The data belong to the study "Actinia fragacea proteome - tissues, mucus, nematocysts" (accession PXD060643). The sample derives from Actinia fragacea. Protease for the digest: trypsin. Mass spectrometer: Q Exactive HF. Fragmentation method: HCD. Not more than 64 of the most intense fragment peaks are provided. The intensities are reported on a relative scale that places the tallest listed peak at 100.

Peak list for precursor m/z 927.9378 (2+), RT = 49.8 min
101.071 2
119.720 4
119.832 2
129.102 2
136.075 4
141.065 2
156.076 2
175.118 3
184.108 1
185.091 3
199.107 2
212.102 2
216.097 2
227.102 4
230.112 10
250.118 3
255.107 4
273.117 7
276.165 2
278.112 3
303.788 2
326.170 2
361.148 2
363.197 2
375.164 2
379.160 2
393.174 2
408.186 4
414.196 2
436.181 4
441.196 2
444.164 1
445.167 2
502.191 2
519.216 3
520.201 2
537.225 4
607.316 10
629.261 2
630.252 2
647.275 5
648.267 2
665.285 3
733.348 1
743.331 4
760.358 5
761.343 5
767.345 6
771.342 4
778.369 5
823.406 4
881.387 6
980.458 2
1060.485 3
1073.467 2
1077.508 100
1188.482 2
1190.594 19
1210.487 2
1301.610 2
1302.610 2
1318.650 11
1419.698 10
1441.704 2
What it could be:
#1 GTNYTQLPVNC[Carbamidomethyl]PFSTR	99%
Modifications: carbamidomethylation on C11
Formula: C80H123N23O26S
Calculated monoisotopic mass: 1853.8730 Da
Bond coverage: 12 of 15
Protein match: Catalase (LOC116300772, A0A6P8IFP3)
Cleavage: one end was not made by the enzyme
Stretches of unproven order: G1-N3, P12-F13
Peak labels: Q immonium = 101.071, Y immonium = 136.075, b2-18 = 141.065, y1 = 175.118, int(TQ-18) = 212.102, int(TN) = 216.097, int(TQ) = 230.112, int(NY-28) = 250.118, b3-18 = 255.107, b3 = 273.117, y2 = 276.165, int(NY) = 278.112, int(TNY-18) = 361.148, y3 = 363.197, int(YTQ-18) = 375.164, int(TNY) = 379.160, int(YTQ) = 393.174, a4 = 408.186, b4 = 436.181, b5-18 = 519.216, b5-17 = 520.201, b5 = 537.225, y5 = 607.316, b6-18 = 647.275, b6 = 665.285, b7-18 = 760.358, b7-17 = 761.343, y6 = 767.345, b7 = 778.369, y7 = 881.387, y8 = 980.458, y9-17 = 1060.485, y9 = 1077.508, y10 = 1190.594, y11 = 1318.650, y12 = 1419.698